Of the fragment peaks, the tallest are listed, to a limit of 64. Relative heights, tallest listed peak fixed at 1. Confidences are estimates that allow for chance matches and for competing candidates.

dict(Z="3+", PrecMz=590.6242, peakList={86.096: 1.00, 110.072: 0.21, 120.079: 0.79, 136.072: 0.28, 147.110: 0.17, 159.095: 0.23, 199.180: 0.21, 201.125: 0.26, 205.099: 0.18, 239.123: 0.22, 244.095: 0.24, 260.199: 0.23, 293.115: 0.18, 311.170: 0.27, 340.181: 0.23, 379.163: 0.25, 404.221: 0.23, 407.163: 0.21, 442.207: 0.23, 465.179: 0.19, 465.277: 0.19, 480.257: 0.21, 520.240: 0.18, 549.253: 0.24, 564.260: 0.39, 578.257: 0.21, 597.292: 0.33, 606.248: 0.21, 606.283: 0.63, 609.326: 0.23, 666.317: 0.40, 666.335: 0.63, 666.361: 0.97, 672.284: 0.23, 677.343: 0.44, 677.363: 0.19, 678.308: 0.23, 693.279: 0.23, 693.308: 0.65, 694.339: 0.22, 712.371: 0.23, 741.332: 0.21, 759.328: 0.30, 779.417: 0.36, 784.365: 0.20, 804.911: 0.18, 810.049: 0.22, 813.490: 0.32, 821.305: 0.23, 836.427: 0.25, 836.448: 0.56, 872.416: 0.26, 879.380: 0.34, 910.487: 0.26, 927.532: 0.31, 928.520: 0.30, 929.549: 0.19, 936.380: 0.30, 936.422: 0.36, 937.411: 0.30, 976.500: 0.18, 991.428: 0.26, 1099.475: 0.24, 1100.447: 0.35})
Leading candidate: ENIYEGDLGLGGYELK (confidence 90%)
Mods: none
Chemical formula: C79H120N18O28
Explained intensity: 19%
Bonds covered: 7 of 15
From protein: Sodium/hydrogen exchanger 9 (SLC9A9, Q8IVB4)
Residues: 619-634
Organism: Homo sapiens
Ions assigned:
mz,ion
86.096,imm(L/I)
666.335,y6
836.448,y8
779.417,y7
991.428,b9
244.095,b2
609.326,y5
260.199,y2
520.240,b4

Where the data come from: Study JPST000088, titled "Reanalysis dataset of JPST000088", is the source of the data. Species of origin: Homo sapiens. Proteins were digested with trypsin. What were the spectra measured on? TripleTOF 5600.